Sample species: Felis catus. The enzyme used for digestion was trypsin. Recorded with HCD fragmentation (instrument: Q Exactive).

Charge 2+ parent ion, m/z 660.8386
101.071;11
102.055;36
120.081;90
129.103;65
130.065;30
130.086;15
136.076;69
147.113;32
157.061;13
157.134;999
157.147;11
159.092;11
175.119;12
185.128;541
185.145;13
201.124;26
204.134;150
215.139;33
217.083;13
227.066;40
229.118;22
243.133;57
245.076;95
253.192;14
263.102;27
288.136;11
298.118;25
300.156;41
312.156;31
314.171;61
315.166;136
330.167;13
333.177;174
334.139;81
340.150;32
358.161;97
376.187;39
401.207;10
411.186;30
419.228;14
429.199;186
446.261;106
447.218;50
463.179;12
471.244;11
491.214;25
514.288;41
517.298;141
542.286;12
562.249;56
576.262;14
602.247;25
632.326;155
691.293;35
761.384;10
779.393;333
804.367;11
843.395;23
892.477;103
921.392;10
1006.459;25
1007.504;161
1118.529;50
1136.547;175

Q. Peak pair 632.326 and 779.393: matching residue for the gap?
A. The gap equals 147.067 and corresponds to phenylalanine (F), which has a residue mass of 147.068.

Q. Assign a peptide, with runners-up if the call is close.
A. ALEDIFDAIEGK - near certain

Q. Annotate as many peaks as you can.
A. 102.055 = imm E, 120.081 = imm F, 129.103 = y1-18, 130.086 = y1-17, 147.113 = y1, 157.134 = a2, 185.128 = b2, 201.124 = int DI-28, 204.134 = y2, 215.139 = int LE-28, 217.083 = int ED-28, 227.066 = int ED-18, 229.118 = int DI, 243.133 = int LE, 245.076 = int ED, 263.102 = int FD, 300.156 = int DAI, 314.171 = b3, 315.166 = y3-18, 333.177 = y3, 334.139 = int FDA, 340.150 = int LED-18, 358.161 = int LED, 376.187 = int DIF, 411.186 = b4-18, 429.199 = b4, 446.261 = y4, 471.244 = int LEDI, 491.214 = int DIFD, 514.288 = a5, 517.298 = y5, 542.286 = b5, 632.326 = y6, 761.384 = y7-18, 779.393 = y7, 892.477 = y8, 1007.504 = y9, 1118.529 = y10-18, 1136.547 = y10

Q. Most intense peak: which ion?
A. m/z 157.134: a2, the first 2 residues (AL), charge 1+, minus CO.

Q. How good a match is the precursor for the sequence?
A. We calculate m/z 660.8377, so the error is +1.3 ppm.